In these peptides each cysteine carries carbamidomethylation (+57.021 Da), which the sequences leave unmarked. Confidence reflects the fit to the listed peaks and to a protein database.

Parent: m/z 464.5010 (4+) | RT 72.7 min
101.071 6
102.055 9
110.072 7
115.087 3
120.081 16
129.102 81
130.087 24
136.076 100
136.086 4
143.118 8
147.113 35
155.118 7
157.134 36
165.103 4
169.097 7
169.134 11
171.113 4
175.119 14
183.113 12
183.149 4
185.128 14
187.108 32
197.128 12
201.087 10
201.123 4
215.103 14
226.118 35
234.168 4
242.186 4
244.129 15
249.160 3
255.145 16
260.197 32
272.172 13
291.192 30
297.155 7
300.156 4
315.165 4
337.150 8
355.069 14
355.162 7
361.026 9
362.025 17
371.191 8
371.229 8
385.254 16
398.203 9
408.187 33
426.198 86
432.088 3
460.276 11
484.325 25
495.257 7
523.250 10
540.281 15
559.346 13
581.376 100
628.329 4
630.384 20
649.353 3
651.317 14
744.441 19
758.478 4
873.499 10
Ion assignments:
* 426.198 = b4-H2O
* 129.102 = y1-H2O
* 147.113 = y1
* 260.197 = y2
* 130.087 = y1-NH3
* 630.384 = y6
* 651.317 = b6-H2O
* 559.346 = y5
* 460.276 = y4
* 873.499 = y8
* 523.250 = b5-H2O
* 102.055 = a1
* 371.229 = y3-H2O
* 371.191 = AVAE internal
* 297.155 = APQ internal
* 355.162 = b3-H2O
* 101.071 = imm. Q
* 758.478 = y7
* 300.156 = VAE internal
* 315.165 = DKA internal
* 242.186 = y2-H2O
* 649.353 = y12-NH3^2+
Top candidate: EDKAPQVDVDKAVAELK (90%)
Modified residues: none
Formula: C80H135N21O29
Mass error: +0.8 ppm
Cleavages seen: 7 of 16
Protein match: Glycine--tRNA ligase (GARS1, P41250)
Protein's organism: Homo sapiens
Neutral mass: 1853.975 Da
Order not shown by the fragments: E1-V9, A14-E15

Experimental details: Species: Homo sapiens. Sample details: strain: HUVEC (primary human umbilical vein endothelial cells); material: endothelial cells; treatment: interleukin 1-beta; extract: cytoplasmic fraction; method: Q Exactive, data-dependent acquisition, label-free. Proteolysis was carried out with trypsin. MS/MS fragmentation: HCD.